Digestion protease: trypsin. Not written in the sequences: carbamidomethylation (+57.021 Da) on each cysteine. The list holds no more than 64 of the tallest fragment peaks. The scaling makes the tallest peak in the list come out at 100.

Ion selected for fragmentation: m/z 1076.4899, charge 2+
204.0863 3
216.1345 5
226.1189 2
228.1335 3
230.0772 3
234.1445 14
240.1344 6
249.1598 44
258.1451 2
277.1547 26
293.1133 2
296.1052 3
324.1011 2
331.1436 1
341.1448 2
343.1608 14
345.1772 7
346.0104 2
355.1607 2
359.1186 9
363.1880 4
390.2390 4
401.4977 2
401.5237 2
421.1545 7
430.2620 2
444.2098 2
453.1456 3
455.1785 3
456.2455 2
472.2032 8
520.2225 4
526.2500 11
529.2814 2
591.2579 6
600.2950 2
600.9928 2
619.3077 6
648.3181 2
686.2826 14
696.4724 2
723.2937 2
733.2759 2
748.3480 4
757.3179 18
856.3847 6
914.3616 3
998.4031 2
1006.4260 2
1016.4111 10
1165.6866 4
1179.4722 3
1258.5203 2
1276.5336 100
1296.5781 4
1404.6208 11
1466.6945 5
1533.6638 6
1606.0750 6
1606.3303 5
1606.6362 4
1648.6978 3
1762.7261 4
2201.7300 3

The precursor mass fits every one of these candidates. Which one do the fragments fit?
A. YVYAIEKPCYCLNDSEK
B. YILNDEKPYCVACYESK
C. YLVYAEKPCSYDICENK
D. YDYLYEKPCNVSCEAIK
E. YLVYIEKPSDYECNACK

B (YILNDEKPYCVACYESK). Totals of matched b and y ions: 1 for A, 19 for B, 1 for C, 0 for D and 2 for E.

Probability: 0.99
What each peak is: 216.1345 [y2-H2O], 228.1335 [int(LN)], 230.0772 [int(ND)], 234.1445 [y2], 240.1344 [int(EK-H2O)], 249.1598 [a2], 258.1451 [int(EK)], 277.1547 [b2], 293.1133 [int(YE)], 296.1052 [int(YC-CO)], 324.1011 [int(YC)], 331.1436 [int(CVA)], 343.1608 [int(LND)], 345.1772 [y3-H2O], 359.1186 [int(NDE)], 363.1880 [y3], 390.2390 [b3], 421.1545 [int(PYC)], 453.1456 [int(CYE)], 456.2455 [int(ILND)], 472.2032 [int(LNDE)], 520.2225 [int(PYCV)], 526.2500 [y4], 591.2579 [int(PYCVA)], 619.3077 [b5], 686.2826 [y5], 748.3480 [b6], 757.3179 [y6], 856.3847 [y7], 998.4031 [y8-H2O], 1016.4111 [y8], 1179.4722 [y9], 1258.5203 [y10-H2O], 1276.5336 [y10], 1296.5781 [b10], 1404.6208 [y11], 1466.6945 [b12], 1533.6638 [y12], 1648.6978 [y13], 1762.7261 [y14]